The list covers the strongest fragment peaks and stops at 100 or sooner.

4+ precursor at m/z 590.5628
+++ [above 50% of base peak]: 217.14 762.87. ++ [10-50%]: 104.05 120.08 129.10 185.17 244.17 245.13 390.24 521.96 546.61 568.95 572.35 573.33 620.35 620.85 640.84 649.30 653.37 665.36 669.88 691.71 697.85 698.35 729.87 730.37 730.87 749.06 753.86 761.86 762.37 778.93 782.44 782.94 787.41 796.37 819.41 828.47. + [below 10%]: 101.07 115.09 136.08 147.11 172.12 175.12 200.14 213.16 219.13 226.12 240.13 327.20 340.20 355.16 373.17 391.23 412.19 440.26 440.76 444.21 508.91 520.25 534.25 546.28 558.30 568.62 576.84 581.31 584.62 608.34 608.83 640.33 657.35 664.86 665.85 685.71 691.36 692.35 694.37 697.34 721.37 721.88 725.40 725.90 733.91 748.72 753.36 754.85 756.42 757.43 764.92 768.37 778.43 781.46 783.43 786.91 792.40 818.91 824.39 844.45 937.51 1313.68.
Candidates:
* TRFDEFPQVSDQKKPGNLPR, 99%
Mods: none
Error: +5.9 ppm
Share of listed intensity explained: 20%
Species: Acididesulfobacillus acetoxydans
Residues the ladder does not order: T1-D4, D11-K13, P15-P19
Assignments: {"y1": 175.12, "y6": 653.37, "y7": 781.46, "y7^2": 391.23, "y10^2": 576.84, "y11^2": 620.35, "y12^2": 669.88, "y13^2": 733.91, "y14^2": 782.44, "y14^3": 521.96, "b4": 520.25, "b5": 649.30, "b6": 796.37, "y13-NH3^2": 725.40, "a6": 768.37, "immonium Q": 101.07, "immonium F": 120.08, "y11^2 isotope": 620.85, "y13-NH3^2 isotope": 725.90, "y14^2 isotope": 782.94}

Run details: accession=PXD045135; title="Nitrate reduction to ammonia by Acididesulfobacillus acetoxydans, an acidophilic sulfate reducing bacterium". The biological material was derived from Acididesulfobacillus acetoxydans. Proteins were proteolysed with trypsin. Measured on Orbitrap Exploris 480 (HCD).